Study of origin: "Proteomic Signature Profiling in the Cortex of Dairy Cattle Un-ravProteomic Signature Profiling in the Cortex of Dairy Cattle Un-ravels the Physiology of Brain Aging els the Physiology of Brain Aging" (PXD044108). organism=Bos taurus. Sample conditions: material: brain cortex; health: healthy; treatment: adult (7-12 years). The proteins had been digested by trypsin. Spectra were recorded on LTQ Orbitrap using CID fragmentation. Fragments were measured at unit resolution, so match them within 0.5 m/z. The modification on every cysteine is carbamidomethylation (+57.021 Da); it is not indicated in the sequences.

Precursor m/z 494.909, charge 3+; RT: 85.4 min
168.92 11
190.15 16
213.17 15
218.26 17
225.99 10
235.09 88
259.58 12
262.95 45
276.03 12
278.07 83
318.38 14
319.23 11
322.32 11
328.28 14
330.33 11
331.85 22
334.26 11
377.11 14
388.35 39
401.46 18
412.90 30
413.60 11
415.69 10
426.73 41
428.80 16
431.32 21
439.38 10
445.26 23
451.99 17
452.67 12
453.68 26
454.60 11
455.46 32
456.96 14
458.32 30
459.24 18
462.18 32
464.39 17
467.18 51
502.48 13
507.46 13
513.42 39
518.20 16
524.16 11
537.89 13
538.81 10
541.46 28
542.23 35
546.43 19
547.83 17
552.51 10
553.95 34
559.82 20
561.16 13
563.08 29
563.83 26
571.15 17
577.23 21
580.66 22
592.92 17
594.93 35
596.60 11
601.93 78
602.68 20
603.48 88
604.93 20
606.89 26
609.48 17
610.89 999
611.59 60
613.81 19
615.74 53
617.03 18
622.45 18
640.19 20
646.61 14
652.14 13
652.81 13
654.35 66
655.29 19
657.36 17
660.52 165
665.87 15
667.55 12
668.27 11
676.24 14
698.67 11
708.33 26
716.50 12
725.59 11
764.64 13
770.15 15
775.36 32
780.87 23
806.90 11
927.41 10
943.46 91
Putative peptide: YVNLREPSMDMK
Confidence: 0.99
Not ruled out: -
Mods: none
Theoretical neutral mass: 1481.7007 Da
Matched intensity: 46%
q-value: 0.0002
From protein: NADH dehydrogenase [ubiquinone] iron-sulfur protein 8, mitochondrial (NDUFS8, P42028)
Taxon: Bos taurus
Neutral mass: 1481.705 Da
Residues the ladder does not order: L4-E6, P7-D10, M11-K12
Peak labels:
y10++ 610.89
y11++ 660.52
b10++ 603.48
a2 235.09
y2 278.07
b6++ 388.35
y9++ 553.95
b6 775.36
y6 708.33